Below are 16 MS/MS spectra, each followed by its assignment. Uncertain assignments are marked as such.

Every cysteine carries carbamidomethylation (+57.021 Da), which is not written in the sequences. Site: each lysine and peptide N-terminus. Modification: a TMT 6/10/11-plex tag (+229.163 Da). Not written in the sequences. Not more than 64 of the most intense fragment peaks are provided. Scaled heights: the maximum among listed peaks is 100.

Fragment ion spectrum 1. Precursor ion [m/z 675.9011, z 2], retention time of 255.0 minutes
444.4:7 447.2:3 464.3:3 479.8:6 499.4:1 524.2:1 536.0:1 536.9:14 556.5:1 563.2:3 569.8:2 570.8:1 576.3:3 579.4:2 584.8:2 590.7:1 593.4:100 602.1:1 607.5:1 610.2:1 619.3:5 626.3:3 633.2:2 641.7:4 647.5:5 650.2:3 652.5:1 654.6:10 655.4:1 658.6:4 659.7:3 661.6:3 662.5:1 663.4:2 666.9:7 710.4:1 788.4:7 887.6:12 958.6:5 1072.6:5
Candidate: LNLAFVANLF
Confidence: very strong
PTMs: only the fixed ones | Explained intensity: 17% | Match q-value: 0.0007
Annotated peaks: y4 464.3, b5 788.4, b6 887.6, b7 958.6, b8 1072.6, y4-NH3 447.2, p-H2O++ 666.9

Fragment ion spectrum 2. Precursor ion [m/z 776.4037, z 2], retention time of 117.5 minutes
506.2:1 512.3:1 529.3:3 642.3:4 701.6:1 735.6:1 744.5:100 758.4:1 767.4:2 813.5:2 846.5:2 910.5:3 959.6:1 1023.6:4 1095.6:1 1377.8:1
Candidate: YLM[+15.9949]QELPQER
Confidence: strong
PTMs: oxidation on M3 | Explained intensity: 12% | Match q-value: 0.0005
Annotated peaks: y4 529.3, y5 642.3, b5 910.5, b6 1023.6, p-H2O++ 767.4

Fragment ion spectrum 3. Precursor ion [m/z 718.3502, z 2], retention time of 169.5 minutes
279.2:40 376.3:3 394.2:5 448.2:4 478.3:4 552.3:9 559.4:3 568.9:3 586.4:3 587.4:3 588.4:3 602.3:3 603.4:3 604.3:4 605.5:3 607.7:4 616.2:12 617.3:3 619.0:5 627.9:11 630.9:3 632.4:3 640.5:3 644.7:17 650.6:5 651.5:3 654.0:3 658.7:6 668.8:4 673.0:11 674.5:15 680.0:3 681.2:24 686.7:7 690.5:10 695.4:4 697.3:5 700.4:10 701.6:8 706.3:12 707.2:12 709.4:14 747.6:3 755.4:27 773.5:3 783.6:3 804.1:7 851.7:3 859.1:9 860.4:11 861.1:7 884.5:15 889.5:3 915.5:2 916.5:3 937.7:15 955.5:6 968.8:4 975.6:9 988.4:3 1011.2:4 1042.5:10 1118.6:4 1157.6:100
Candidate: MSPPLEASDPY
Confidence: very strong
PTMs: only the fixed ones | Explained intensity: 46% | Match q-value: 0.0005
Annotated peaks: y2 279.2, y3 394.2, y5 552.3, y6 681.2, y9 988.4, b2 448.2, b5 755.4, b6 884.5, b7 955.5, b8 1042.5, b9 1157.6, p-H2O++ 709.4

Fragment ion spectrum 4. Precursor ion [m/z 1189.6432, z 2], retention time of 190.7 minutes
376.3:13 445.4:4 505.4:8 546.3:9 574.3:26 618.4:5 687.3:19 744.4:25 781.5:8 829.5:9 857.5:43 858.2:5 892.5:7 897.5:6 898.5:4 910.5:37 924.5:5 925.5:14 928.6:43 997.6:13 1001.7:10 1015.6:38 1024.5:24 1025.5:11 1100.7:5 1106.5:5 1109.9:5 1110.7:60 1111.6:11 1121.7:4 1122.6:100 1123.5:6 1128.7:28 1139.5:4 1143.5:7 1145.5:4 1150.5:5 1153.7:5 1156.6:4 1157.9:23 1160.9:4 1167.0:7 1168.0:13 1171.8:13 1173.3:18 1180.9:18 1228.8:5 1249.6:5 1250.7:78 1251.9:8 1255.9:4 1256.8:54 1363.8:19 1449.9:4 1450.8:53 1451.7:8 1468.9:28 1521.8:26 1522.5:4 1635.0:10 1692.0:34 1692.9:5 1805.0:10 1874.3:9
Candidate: SQEIGLASLGAPDEYIEK
Confidence: very strong
PTMs: only the fixed ones | Explained intensity: 79% | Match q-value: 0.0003
Annotated peaks: y1 376.3, y2 505.4, y3 618.4, y4 781.5, y5 910.5, y6 1025.5, y7 1122.6, y9 1250.7, y10 1363.8, y11 1450.8, y12 1521.8, y13 1635.0, y14 1692.0, y15 1805.0, b2 445.4, b3 574.3, b4 687.3, b5 744.4, b6 857.5, b7 928.6, b8 1015.6, b9 1128.7, b11 1256.8, b13 1468.9, y5-H2O 892.5, b8-H2O 997.6, b9-H2O 1110.7, a3 546.3, a6 829.5, a9 1100.7, a11 1228.8, p-H2O++ 1180.9, y7 iso1 1123.5, y9 iso1 1251.9, y14 iso1 1692.9

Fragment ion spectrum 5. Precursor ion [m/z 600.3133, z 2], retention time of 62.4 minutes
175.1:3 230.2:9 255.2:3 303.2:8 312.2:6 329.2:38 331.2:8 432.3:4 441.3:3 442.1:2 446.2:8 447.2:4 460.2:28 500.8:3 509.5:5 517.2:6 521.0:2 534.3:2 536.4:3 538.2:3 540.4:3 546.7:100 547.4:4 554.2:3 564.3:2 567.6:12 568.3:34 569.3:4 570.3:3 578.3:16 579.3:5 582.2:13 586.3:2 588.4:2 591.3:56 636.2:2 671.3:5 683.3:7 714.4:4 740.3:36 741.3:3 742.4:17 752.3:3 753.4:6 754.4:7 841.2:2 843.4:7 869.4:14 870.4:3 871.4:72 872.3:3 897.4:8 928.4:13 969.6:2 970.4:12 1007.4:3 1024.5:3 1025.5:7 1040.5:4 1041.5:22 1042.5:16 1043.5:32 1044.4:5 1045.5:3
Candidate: TEGPGAEGPR
Confidence: very strong
PTMs: only the fixed ones | Explained intensity: 49% | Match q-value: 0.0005
Annotated peaks: y1 175.1, y3 329.2, y7 683.3, y8 740.3, y9 869.4, b1 331.2, b2 460.2, b3 517.2, b5 671.3, b6 742.4, b7 871.4, b8 928.4, b9 1025.5, y2-NH3 255.2, y3-NH3 312.2, y4-NH3 441.3, b9-H2O 1007.4, a1 303.2, a2 432.3, a6 714.4, a7 843.4, p-H2O++ 591.3, y8 iso1 741.3, y9 iso1 870.4, b7 iso1 872.3

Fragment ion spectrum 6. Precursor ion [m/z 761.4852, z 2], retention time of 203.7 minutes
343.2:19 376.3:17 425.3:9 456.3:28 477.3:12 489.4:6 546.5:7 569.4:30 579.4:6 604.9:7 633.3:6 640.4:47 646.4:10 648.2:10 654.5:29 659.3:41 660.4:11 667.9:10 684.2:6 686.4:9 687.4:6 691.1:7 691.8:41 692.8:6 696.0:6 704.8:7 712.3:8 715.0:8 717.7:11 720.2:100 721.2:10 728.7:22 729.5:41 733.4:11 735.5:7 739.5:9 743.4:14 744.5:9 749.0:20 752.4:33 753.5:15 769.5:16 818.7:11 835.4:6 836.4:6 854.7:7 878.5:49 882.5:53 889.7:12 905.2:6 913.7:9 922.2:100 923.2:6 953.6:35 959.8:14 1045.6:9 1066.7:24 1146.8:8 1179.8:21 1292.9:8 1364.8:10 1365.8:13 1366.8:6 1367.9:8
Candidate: LLLAEIYTK
Confidence: very strong
PTMs: only the fixed ones | Explained intensity: 33% | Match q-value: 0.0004
Annotated peaks: y1 376.3, y2 477.3, y4 753.5, y5 882.5, y6 953.6, y7 1066.7, y8 1179.8, b1 343.2, b2 456.3, b3 569.4, b5 769.5, b7 1045.6, b8 1146.8, y4-H2O 735.5, y3 or b4 640.4, p-H2O++ 752.4

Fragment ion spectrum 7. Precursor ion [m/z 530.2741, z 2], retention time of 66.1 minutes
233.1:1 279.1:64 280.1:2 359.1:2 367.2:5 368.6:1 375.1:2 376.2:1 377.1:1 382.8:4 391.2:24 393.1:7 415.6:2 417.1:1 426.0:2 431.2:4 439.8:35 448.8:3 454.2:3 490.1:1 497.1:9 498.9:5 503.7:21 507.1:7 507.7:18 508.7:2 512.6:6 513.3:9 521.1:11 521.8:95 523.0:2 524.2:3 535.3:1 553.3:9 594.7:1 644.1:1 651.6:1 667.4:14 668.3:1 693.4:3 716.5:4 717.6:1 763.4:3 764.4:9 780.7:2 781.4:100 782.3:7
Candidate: HSVNNPY
Confidence: very strong
PTMs: only the fixed ones | Explained intensity: 59% | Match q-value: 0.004
Annotated peaks: y2 279.1, y3 393.1, y4 507.1, y6 693.4, b1 367.2, b2 454.2, b3 553.3, b4 667.4, b5 781.4, b5++ 391.2, b6++ 439.8, b5-H2O 763.4, b5-NH3 764.4, p-H2O++ 521.1, b4 iso1 668.3, b5 iso1 782.3

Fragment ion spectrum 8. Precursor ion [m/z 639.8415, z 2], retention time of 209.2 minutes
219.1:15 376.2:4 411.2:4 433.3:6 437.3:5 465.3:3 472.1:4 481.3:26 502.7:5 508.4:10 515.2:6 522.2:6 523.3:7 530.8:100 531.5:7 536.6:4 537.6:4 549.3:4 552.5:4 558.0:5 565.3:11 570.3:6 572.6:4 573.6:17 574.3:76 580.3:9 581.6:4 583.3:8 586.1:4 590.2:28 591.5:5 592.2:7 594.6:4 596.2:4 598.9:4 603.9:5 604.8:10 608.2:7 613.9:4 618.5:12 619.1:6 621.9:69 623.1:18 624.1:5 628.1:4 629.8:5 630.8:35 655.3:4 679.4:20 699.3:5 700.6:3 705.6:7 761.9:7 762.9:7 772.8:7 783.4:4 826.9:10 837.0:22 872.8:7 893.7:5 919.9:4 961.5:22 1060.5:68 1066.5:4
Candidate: SGPVEDFVSL
Confidence: very strong
PTMs: only the fixed ones | Explained intensity: 21% | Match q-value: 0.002
Annotated peaks: y2 219.1, y4 465.3, y5 580.3, b4 570.3, b5 699.3, b7 961.5, b8 1060.5, b4-H2O 552.5, p-H2O++ 630.8

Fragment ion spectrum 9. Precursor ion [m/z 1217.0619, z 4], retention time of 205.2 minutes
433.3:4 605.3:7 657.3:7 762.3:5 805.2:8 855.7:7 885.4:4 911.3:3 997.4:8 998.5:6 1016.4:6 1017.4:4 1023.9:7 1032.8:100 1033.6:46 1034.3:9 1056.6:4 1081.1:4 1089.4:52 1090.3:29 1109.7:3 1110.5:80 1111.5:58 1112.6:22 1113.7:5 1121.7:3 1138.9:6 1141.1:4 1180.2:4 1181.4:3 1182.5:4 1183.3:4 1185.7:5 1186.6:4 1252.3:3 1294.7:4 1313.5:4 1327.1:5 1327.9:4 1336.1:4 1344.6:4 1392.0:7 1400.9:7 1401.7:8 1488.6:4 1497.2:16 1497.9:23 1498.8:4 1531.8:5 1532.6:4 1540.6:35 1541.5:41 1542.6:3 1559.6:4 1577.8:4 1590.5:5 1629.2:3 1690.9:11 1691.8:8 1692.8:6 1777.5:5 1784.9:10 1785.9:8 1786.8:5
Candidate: WEYCEIPSCGSSVSPDQSDSSVLPEQTPVVQECYQGN[+0.9840]GK isolated at M+2
Confidence: moderate
Annotated peaks: y2 433.3, y4 605.3, y7 1056.6, y8 1185.7, y9 1313.5, y9++ 657.3, y16++ 1032.8, y17++ 1089.4, y25++ 1497.2, y26++ 1540.6, b5 997.4, b6 1110.5, b13 1784.9, b23++ 1400.9, b26++ 1577.8, b5 iso1 998.5, b6 iso1 1111.5, y8 iso1 1186.6, b13 iso1 1785.9

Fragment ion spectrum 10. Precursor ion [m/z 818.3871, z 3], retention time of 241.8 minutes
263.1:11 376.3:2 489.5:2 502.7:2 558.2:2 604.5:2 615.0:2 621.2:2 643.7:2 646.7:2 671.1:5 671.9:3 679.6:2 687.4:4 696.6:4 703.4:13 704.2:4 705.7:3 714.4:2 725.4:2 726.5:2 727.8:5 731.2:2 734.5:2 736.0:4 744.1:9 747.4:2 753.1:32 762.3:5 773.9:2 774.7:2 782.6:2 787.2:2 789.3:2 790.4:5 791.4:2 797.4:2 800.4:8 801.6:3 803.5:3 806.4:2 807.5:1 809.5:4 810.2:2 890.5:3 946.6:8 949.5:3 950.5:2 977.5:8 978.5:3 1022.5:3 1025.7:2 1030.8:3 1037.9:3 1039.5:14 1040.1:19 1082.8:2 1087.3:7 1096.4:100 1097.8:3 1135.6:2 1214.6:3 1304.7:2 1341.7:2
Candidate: QTSQESSPTESLEEEWIPF
Confidence: strong
PTMs: only the fixed ones | Explained intensity: 56% | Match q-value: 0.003
Annotated peaks: y2 263.1, b5 803.5, b6 890.5, b7 977.5, b10 1304.7, b11++ 696.6, b12++ 753.1, b15++ 946.6, b16++ 1039.5, b17++ 1096.4, b11-H2O++ 687.4, b12-H2O++ 744.1, b18-H2O++ 1135.6, b7 iso1 978.5

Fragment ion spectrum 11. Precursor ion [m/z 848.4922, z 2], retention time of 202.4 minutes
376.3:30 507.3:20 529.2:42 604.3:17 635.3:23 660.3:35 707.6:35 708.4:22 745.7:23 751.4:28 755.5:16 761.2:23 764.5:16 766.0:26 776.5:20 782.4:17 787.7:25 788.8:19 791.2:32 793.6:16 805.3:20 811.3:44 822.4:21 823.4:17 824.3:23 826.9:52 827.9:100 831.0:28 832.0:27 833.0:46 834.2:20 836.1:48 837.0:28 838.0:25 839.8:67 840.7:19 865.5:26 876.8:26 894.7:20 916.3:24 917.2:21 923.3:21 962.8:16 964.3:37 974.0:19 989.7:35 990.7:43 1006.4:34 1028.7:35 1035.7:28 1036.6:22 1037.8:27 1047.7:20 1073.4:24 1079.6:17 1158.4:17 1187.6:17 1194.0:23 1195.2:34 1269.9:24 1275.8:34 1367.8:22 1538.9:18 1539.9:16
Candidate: VSLMTLDTVMK
Confidence: very strong
PTMs: only the fixed ones | Explained intensity: 17% | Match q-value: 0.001
Annotated peaks: y1 376.3, y2 507.3, y4 707.6, y5 822.4, y10 1367.8, b3 529.2, b4 660.3, b7 989.7, p-H2O++ 839.8

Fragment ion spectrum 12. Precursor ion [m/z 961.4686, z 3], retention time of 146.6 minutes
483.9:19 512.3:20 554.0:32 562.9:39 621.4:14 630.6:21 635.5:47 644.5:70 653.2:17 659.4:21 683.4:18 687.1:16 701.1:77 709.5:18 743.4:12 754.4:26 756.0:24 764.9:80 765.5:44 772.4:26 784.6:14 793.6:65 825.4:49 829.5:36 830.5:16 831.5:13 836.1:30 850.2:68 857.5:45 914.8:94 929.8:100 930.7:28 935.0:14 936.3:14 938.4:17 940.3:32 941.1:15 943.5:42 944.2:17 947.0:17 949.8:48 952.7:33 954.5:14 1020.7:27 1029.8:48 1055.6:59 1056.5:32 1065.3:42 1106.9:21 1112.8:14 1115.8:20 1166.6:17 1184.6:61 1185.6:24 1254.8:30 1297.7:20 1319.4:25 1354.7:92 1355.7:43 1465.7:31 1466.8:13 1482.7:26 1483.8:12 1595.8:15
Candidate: AQTELGHGTYLQGLETEATYDEAR
Confidence: very strong
PTMs: only the fixed ones | Explained intensity: 63% | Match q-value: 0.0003
Annotated peaks: y5 653.2, y6 754.4, y7 825.4, y8 954.5, y9 1055.6, y10 1184.6, y11 1297.7, y13 1482.7, y14 1595.8, y20++ 1112.8, b4 659.4, b5 772.4, b6 829.5, b7++ 483.9, b9++ 562.9, b10++ 644.5, b11++ 701.1, b12++ 764.9, b13++ 793.6, b14++ 850.2, b15++ 914.8, b17++ 1029.8, b18++ 1065.3, b19++ 1115.8, b21++ 1254.8, b22++ 1319.4, y10-H2O 1166.6, b12-H2O++ 756.0, b13-H2O++ 784.6, b17-H2O++ 1020.7, b3-H2O or b8++ 512.3, y12 or b23++ 1354.7, b6 iso1 830.5, y9 iso1 1056.5, y10 iso1 1185.6, y13 iso1 1483.8

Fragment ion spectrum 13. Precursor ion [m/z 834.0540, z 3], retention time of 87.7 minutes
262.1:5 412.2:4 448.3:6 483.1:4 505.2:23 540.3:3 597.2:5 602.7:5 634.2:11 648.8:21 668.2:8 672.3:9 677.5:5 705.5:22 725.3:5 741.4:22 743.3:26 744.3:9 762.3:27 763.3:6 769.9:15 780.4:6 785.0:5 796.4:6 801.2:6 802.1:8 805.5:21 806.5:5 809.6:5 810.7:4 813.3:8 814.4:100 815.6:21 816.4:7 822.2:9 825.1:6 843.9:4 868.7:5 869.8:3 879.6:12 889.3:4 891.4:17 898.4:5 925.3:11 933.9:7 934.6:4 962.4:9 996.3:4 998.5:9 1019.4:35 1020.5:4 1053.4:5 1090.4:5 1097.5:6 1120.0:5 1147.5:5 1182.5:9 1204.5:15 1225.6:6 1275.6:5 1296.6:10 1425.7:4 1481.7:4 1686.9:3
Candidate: AGGDAAAAPGEQAGGAGAEGAEGGESR
Confidence: very strong
PTMs: only the fixed ones | Explained intensity: 74% | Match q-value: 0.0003
Annotated peaks: y2 262.1, y4 448.3, y5 505.2, y6 634.2, y8 762.3, y9 891.4, y10 962.4, y11 1019.4, y12 1090.4, y13 1147.5, y14 1204.5, y14++ 602.7, y15 1275.6, y19++ 843.9, y20++ 879.6, b6 672.3, b7 743.3, b8 814.4, b11 1097.5, b12 1225.6, b13 1296.6, b13++ 648.8, b14++ 677.5, b16 1481.7, b16++ 741.4, b17++ 769.9, b18++ 805.5, b20++ 898.4, b21++ 933.9, b22++ 998.5, b25++ 1120.0, b7 iso1 744.3, y8 iso1 763.3, b8 iso1 815.6, y11 iso1 1020.5

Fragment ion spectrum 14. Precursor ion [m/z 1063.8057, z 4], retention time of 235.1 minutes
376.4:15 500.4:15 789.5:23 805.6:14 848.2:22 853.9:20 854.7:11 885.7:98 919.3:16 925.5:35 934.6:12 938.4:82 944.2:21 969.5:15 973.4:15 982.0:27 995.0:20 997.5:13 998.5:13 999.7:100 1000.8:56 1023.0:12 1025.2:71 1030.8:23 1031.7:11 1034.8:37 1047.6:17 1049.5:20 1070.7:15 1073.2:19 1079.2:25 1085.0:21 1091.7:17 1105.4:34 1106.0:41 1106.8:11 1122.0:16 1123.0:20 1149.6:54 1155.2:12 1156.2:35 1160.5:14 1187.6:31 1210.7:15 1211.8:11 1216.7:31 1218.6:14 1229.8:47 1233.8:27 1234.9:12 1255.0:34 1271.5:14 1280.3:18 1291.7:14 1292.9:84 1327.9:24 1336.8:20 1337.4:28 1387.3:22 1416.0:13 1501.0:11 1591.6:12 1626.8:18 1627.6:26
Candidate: MFILDKVEGDTCSLNEFTITGSTYAPIGEVQK isolated at M+1
Confidence: strong
PTMs: only the fixed ones | Explained intensity: 38% | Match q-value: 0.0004
Annotated peaks: y1 376.4, y5 789.5, y7 999.7, y7++ 500.4, y8 1070.7, y9 1233.8, y19++ 1149.6, b11++ 854.7, b12++ 934.6, b14++ 1034.8, b15++ 1091.7, b16++ 1156.2, b17++ 1229.8, b18++ 1280.3, b19++ 1336.8, b20++ 1387.3, b21++ 1416.0, b24++ 1591.6, b25++ 1626.8, y9-NH3 1216.7, b19-H2O++ 1327.9, b23-H2O++ 1501.0, y7 iso1 1000.8, y9 iso1 1234.9

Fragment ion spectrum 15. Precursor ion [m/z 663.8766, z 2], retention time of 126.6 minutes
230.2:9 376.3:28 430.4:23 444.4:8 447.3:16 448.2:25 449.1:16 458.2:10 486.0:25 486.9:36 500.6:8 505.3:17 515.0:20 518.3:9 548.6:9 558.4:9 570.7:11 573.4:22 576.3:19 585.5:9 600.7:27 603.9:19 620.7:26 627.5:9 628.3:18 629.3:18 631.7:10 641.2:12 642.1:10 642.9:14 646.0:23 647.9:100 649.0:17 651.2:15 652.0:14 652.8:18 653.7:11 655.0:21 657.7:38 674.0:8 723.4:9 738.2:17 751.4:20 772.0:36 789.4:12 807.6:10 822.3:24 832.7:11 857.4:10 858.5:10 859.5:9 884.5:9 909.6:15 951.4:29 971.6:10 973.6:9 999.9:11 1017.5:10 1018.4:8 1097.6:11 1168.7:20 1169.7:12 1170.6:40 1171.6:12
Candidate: GMSAFVEK
Confidence: very strong
PTMs: only the fixed ones | Explained intensity: 16% | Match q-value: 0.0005
Annotated peaks: y1 376.3, y4 751.4, y6 909.6, b4 576.3, b5 723.4, b7 951.4, y2 or b3 505.3, y5 or b6 822.3, p-H2O++ 655.0

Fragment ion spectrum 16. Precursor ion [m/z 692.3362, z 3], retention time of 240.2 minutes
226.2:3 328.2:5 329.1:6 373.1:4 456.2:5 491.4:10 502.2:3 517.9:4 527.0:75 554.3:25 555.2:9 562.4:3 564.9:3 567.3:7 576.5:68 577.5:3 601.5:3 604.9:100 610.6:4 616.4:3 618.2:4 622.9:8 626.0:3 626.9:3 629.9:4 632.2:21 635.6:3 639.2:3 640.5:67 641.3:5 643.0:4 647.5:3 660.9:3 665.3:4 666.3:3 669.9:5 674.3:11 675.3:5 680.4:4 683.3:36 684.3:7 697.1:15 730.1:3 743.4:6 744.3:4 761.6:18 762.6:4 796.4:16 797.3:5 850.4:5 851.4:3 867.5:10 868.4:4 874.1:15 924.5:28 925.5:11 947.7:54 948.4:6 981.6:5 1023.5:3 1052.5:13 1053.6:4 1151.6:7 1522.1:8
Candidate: TADGEFMAVGAIEPQFY
Confidence: very strong
PTMs: only the fixed ones | Explained intensity: 78% | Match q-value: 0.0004
Annotated peaks: y2 329.1, y4 554.3, y5 683.3, y6 796.4, y7 867.5, y8 924.5, y9 1023.5, b7 981.6, b7++ 491.4, b8 1052.5, b8++ 527.0, b9 1151.6, b9++ 576.5, b10++ 604.9, b11++ 640.5, b12++ 697.1, b13++ 761.6, b15++ 874.1, b16++ 947.7, y5-H2O 665.3, b8-H2O++ 517.9, b9-H2O++ 567.3, y4 iso1 555.2, y5 iso1 684.3, y6 iso1 797.3, y7 iso1 868.4, y8 iso1 925.5, b8 iso1 1053.6

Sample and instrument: The biological source of the sample is Rattus norvegicus. Rats were fed a choline-deficient L-amino acid-defined (CDAA) diet with cholesterol to induce NASH or a choline-supplemented (CSAA) control diet, and liver and plasma were profiled by TMT proteomics at 12 weeks to find fibrosis-predictive plasma biomarkers. Healthy and diseased animals were distributed equally across TMT plexes, and the results were integrated with liver RNA-Seq and histology. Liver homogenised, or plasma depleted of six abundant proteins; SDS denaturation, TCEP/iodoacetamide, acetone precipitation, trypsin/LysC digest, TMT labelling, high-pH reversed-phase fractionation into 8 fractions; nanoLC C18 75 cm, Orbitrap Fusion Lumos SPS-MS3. Experimental condition: strain: Han Wistar (RjHan:WI); time: 12 weeks on diet; diet: CDAA and CSAA animals mixed in one TMT plex. Digestion was done with trypsin. Measured on Orbitrap Fusion Lumos (CID). Fragment masses are of low resolution, good to about 0.5 m/z.